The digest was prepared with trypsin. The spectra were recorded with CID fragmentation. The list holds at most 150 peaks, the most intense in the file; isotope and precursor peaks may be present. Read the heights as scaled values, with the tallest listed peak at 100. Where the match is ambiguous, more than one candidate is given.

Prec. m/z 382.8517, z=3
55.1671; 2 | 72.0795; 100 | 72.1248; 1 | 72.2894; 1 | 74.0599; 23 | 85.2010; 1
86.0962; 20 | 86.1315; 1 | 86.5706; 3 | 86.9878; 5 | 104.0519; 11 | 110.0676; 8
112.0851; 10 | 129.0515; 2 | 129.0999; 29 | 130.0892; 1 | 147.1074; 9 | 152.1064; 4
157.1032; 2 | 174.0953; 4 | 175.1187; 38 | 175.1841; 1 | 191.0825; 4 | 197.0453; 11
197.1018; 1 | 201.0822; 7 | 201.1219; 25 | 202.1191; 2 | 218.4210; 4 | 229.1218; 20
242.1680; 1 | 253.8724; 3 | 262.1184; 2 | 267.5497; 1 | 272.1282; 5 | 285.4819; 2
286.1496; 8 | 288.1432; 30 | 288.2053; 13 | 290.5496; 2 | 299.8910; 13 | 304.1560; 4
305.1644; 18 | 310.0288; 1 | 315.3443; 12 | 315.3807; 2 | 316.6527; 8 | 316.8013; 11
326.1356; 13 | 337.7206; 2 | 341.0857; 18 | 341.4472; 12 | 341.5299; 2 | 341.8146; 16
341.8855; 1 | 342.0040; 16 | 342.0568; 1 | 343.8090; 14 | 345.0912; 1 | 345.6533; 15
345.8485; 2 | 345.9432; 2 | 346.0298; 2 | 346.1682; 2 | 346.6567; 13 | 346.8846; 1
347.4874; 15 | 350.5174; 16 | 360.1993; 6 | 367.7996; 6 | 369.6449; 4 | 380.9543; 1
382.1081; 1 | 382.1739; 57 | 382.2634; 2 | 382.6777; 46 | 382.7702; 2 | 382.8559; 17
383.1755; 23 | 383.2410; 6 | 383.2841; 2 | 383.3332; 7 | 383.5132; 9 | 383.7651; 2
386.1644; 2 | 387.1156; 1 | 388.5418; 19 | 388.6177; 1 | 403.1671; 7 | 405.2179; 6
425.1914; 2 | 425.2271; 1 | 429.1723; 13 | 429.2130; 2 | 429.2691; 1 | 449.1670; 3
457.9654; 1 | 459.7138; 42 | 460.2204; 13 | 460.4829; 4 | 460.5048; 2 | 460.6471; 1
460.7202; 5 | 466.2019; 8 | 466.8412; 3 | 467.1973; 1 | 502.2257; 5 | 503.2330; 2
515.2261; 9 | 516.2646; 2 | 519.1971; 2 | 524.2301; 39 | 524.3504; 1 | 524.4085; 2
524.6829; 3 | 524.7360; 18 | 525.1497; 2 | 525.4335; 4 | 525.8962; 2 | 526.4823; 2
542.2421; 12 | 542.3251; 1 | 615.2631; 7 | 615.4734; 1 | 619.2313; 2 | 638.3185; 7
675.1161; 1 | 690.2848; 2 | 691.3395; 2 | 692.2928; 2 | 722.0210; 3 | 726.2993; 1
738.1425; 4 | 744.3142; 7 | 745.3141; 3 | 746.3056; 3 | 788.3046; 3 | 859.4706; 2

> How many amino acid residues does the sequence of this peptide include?
Peptide length = 9 residues.

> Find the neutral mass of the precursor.
The m/z less the proton mass (1.00728), all multiplied by 3, is 1145.533 Da.

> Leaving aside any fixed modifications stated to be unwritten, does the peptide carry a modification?
No, none to report.

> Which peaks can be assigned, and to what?
72.08: immonium V, 86.10: immonium L/I, 112.09: immonium R-NH3, 175.12: y1, 201.12: a2, 229.12: b2, 286.15: y2-H2O, 288.14: y4++, 304.16: y2, 345.65: y5++, 403.17: y6++, 459.71: y7++, 515.23: y8-H2O++, 524.23: y8++, 788.30: y6-NH3

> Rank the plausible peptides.
VELDDRDER (probable)

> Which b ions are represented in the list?
b2.